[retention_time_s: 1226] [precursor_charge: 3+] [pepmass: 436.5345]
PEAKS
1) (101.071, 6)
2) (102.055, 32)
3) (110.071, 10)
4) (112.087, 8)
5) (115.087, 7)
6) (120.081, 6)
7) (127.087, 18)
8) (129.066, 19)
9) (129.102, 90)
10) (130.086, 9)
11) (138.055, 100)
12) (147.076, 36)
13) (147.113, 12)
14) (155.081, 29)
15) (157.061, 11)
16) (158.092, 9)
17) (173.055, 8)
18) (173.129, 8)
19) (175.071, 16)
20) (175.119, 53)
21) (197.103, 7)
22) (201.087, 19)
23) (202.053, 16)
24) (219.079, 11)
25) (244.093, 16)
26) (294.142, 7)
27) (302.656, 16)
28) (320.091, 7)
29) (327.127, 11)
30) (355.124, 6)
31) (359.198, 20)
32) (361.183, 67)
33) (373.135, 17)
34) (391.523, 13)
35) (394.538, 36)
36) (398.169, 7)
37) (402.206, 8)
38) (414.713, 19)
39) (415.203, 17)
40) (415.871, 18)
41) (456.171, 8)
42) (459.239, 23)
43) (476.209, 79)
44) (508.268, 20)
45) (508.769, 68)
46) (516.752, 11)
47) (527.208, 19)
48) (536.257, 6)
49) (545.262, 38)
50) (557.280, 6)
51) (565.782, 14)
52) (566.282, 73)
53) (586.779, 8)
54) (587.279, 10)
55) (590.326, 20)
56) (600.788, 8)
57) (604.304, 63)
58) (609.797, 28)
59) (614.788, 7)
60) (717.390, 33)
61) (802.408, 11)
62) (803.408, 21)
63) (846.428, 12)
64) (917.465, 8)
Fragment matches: y1 +R = 175.119, y3 +GE = 361.183, y4 +D = 476.209, y5 +K = 604.304, y5^2 = 302.656, y6 +I = 717.390, y6^2 = 359.198, y7 +E = 846.428, y8 +A = 917.465, y8^2 = 459.239, y9^2 +D = 516.752, y10^2 +G = 545.262, b2 +AM(ox) = 219.079, y1-17 = 158.092, y5-17 = 587.279, y5-17^2 = 294.142, y7-18^2 = 414.713, y7-17^2 = 415.203, y10-18^2 = 536.257, b2-64 = 155.081, b4-64 = 327.127, b5-64 = 398.169, b6-64 = 527.208, int. GDA = 244.093, int. M(ox)GD = 320.091, int. GDAE = 373.135, Imm-E = 102.055, Imm-R-17 = 112.087
Hits:
- AM(ox)GDAEIKDGER [almost certain]
Elemental formula: C51H86N16O22S
Calculated mass: 1306.5823 Da
Explained intensity: 46%
Protein: Coatomer subunit beta' (COPB2, P35606)
Taxon: Homo sapiens

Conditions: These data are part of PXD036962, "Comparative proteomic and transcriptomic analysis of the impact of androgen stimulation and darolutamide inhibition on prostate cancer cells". The sample was obtained from Homo sapiens. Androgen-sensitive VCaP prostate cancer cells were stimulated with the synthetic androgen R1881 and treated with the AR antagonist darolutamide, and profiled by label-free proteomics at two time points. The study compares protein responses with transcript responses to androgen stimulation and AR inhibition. The sample: strain: VCaP; material: prostate cancer cell line. Proteins were proteolysed with trypsin. Instrument: Q Exactive Plus, HCD.